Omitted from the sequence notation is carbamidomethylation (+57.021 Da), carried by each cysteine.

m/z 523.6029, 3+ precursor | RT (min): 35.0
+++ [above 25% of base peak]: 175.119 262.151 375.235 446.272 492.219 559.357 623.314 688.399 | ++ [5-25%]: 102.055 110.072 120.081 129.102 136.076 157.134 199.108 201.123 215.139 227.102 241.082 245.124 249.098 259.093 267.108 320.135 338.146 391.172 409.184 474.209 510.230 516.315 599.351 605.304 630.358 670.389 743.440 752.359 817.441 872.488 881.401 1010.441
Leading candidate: EHAATLEEELALSR, probability 99%
Modifications: none
Elemental formula: C66H109N19O25
Calculated mass: 1567.7842 Da
Share of listed intensity explained: 81%
Cleavages seen: 12 of 13
Measured neutral mass: 1567.787 Da
Explained peaks: y4 (446.272) | y5 (559.357) | y3 (375.235) | y1 (175.119) | y6 (688.399) | b5-18 (492.219) | y2 (262.151) | b6 (623.314) | b7 (752.359) | y7 (817.441) | b5 (510.230) | b6-18 (605.304) | b2 (267.108) | a1 (102.055) | int EE-18 (241.082) | b3 (338.146) | b8 (881.401) | int EE (259.093) | b4 (409.184) | b9 (1010.441) | y2-17 (245.124) | b2-18 (249.098) | b3-18 (320.135) | Imm-H (110.072) | int LS (201.123) | b4-18 (391.172) | int TL (215.139) | y6-18 (670.389)

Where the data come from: Sample conditions: run type: standard. Spectra were acquired by HCD fragmentation. No biological sample was used; the peptides were synthesised.